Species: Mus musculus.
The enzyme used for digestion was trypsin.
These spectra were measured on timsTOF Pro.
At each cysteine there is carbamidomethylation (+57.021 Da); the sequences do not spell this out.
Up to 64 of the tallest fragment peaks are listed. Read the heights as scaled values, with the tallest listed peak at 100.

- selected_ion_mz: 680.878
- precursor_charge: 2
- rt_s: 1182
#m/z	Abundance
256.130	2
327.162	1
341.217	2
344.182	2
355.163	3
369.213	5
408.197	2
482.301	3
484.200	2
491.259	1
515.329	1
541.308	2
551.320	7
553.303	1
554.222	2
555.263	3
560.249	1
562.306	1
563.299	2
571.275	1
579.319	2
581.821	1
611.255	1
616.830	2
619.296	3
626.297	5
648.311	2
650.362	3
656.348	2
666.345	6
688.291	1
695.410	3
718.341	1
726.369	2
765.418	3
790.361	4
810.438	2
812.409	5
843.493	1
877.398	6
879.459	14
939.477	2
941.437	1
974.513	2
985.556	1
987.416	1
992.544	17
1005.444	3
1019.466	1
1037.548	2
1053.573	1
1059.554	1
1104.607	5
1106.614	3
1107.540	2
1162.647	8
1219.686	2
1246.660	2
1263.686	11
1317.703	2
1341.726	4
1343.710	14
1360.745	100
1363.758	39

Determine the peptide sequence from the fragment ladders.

Precursor (2+) at m/z 680.878: neutral mass 1359.741 Da.

The y series goes from the C-terminus, and its starting value is water plus a proton (19.018):
y 551.320: +532.302 = residues left unassigned
y 666.345: +115.025 = D
y 765.418: +99.073 = V
y 879.459: +114.041 = N
y 992.544: +113.085 = L/I
y 1162.647: +170.103 = a gap, perhaps A + V, or G + L/I
y 1263.686: +101.039 = T
The gap from the last y ion to the whole peptide (MH+) is 97.06, which corresponds to P

For the b series, read from the N-terminus and start from a proton (1.007):
b 256.130: +255.123 = residues left unassigned
b 369.213: +113.083 = L/I
b 482.301: +113.088 = L/I
b 695.410: +213.109 = a gap, perhaps G + R, or N + V
b 810.438: +115.028 = D
b 939.477: +129.039 = E
How far from the last b ion to MH+ minus water? 403.26 = residues left unassigned

The complement of y 1162.647 lies 57.02 from b 256.130: G

Combined: PTGLLNVDE{403.26}. These steps give only the mass of each gap. I and L are not distinguished.

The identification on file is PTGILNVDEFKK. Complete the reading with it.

FKK weighs 403.258, for the gap of 403.26.
Its calculated mass is 1359.740 Da, and the precursor gives 1359.741.

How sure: 0.99
Assigned peaks: precursor 1360.745, y8 992.544, y7 879.459, y11 1263.686, y10 1162.647, y4 551.320, y5 666.345, b4 369.213, b7 695.410, y6 765.418, b5 482.301, y11-NH3 1246.660, a4 341.217, b6-NH3 579.319, b9 939.477, b3 256.130, b8 810.438, y10 2+ 581.821